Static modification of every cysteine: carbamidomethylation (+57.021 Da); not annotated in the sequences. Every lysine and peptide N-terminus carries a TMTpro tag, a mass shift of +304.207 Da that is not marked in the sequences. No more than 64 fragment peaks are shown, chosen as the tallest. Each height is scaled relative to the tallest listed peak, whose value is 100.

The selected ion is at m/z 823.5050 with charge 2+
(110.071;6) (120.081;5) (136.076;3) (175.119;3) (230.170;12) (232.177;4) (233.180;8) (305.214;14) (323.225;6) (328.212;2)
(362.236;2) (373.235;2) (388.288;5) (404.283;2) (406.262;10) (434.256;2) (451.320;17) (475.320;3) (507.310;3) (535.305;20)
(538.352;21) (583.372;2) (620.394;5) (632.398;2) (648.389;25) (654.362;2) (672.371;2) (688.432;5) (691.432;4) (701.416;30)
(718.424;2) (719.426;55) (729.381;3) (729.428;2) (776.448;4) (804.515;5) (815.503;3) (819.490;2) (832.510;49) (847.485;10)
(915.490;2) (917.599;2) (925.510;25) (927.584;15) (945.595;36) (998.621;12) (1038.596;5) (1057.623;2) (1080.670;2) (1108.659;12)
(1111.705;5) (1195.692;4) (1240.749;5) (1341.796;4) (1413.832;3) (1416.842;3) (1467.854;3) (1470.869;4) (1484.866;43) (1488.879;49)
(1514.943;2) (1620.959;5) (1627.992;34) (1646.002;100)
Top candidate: TELAILYSK [near certain, 99%]
Formula: C64[13C]14H130N12[15N]4O21
Theoretical neutral mass: 1644.9948 Da
Mass error: +0.4 ppm
Bonds covered: 8 of 8
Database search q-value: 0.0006
Source protein: Clathrin heavy chain 1 (Cltc, P11442)
Position in protein: 1318-1326
Precursor neutral mass: 1644.995 Da
Termini: one end was not made by the enzyme
Fragment annotation:
(110.071;6)[?] (120.081;5)[?] (136.076;3)[imm. Y] (175.119;3)[?] (230.170;12)[?] (232.177;4)[?] (233.180;8)[?] (305.214;14)[tag ion] (323.225;6)[?] (328.212;2)[?]
(362.236;2)[?] (373.235;2)[?] (388.288;5)[?] (404.283;2)[?] (406.262;10)[b1] (434.256;2)[?] (451.320;17)[y1] (475.320;3)[?] (507.310;3)[a2] (535.305;20)[b2]
(538.352;21)[y2] (583.372;2)[?] (620.394;5)[a3] (632.398;2)[?] (648.389;25)[b3] (654.362;2)[?] (672.371;2)[?] (688.432;5)[?] (691.432;4)[a4] (701.416;30)[y3]
(718.424;2)[?] (719.426;55)[b4] (729.381;3)[?] (729.428;2)[?] (776.448;4)[?] (804.515;5)[a5] (815.503;3)[?] (819.490;2)[?] (832.510;49)[b5] (847.485;10)[?]
(915.490;2)[?] (917.599;2)[a6] (925.510;25)[?] (927.584;15)[y5] (945.595;36)[b6] (998.621;12)[y6] (1038.596;5)[?] (1057.623;2)[?] (1080.670;2)[a7] (1108.659;12)[b7]
(1111.705;5)[y7] (1195.692;4)[b8] (1240.749;5)[y8] (1341.796;4)[?] (1413.832;3)[?] (1416.842;3)[?] (1467.854;3)[?] (1470.869;4)[?] (1484.866;43)[?] (1488.879;49)[?]
(1514.943;2)[?] (1620.959;5)[?] (1627.992;34)[?] (1646.002;100)[prec]

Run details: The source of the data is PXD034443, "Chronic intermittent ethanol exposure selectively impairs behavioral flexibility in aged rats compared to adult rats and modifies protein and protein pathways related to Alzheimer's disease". Organism: Rattus norvegicus. The sample: material: hippocampus; time: aged (70 weeks old at start); tmt mix: ethanol gavage and water gavage rats; fraction: 12. Digestion of the proteins employed trypsin. Acquisition instrument: Q Exactive HF.